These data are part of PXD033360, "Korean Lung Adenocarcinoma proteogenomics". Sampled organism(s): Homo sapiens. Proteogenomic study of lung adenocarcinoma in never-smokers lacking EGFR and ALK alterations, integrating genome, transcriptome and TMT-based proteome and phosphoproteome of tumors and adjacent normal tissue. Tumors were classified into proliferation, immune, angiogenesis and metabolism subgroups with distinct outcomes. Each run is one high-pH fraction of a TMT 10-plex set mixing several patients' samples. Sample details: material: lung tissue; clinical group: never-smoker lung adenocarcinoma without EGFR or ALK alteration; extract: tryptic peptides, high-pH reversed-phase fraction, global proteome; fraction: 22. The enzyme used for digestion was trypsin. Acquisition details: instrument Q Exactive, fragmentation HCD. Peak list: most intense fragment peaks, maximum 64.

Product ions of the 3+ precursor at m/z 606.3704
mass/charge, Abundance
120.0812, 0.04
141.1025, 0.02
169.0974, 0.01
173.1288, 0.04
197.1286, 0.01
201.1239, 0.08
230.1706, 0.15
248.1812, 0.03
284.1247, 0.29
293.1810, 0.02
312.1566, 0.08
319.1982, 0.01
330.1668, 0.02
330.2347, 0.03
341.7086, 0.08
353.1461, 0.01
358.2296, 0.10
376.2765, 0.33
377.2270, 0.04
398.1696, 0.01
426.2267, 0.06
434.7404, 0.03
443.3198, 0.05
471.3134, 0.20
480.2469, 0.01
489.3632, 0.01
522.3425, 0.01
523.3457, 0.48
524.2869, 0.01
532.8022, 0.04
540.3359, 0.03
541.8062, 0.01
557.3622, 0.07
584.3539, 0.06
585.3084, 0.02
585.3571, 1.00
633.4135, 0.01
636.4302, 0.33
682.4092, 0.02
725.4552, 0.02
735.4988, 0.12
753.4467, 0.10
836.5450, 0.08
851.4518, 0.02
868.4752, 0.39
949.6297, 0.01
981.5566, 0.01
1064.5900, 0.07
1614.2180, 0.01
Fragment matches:
376.2765	y1
523.3457	y2
636.4302	y3
735.4988	y4
836.5450	y5
949.6297	y6
358.2296	b2
471.3134	b3
585.3571	b4
682.4092	b5
753.4467	b6
868.4752	b7
981.5566	b8
851.4518	b7-NH3
1064.5900	b9-H2O
330.2347	a2
443.3198	a3
557.3622	a4
725.4552	a6
141.1025	int(PA-CO)
169.0974	int(PA)
173.1288	int(TV-CO)
201.1239	int(TV)
284.1247	int(PAD)
312.1566	int(DIT-H2O)
330.1668	int(DIT)
398.1696	int(NPAD)
120.0812	F immonium
230.1706	cleaved tag
Suggested sequence: [TMT6plex]-GALNPADITVLFK[TMT6plex]
Match confidence: 0.99
Modified residues: a TMT 6/10/11-plex tag on the N-terminus and a TMT 6/10/11-plex tag on K13 | Chemical formula: C79[13C]8H143N17[15N]2O22 | Calculated monoisotopic mass: 1816.0864 Da | Explained intensity: 89% | Bond coverage: 11 of 12 | Species: Homo sapiens